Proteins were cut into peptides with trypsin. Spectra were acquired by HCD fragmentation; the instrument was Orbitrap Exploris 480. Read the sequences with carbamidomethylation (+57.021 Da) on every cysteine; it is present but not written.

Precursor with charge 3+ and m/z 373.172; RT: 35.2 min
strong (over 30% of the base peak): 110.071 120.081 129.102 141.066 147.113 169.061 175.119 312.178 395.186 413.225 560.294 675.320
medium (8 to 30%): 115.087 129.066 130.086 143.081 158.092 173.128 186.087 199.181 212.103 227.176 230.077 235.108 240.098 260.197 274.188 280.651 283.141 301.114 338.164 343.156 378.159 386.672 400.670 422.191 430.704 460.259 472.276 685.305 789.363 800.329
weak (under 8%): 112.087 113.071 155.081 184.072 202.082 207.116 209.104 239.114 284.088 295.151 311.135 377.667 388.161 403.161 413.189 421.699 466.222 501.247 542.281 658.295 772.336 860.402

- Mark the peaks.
  110.071: immonium H
112.087: immonium R-NH3
115.087: int(AA-CO)
120.081: immonium F
129.066: int(GA)
143.081: int(AA)
158.092: y1-NH3
169.061: b2-H2O
175.119: y1
186.087: int(AN)
202.082: int(ND-CO)
207.116: y3^2+
230.077: int(ND)
239.114: int(TH)
240.098: b3-H2O
280.651: y4^2+
295.151: y2-NH3
301.114: int(AND)
311.135: b4-H2O
312.178: y2
338.164: y5^2+
386.672: y6-NH3^2+
395.186: y6^2+
413.225: y3
421.699: y7-H2O^2+
422.191: y7-NH3^2+
430.704: y7^2+
466.222: y8^2+
542.281: y4-H2O
560.294: y4
658.295: y5-NH3
675.320: y5
772.336: y6-NH3
789.363: y6
860.402: y7

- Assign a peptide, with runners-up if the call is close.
  EGAANDFTHR
How sure: high

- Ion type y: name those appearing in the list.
  y1, y2, y3, y4, y5, y6, y7 and y8.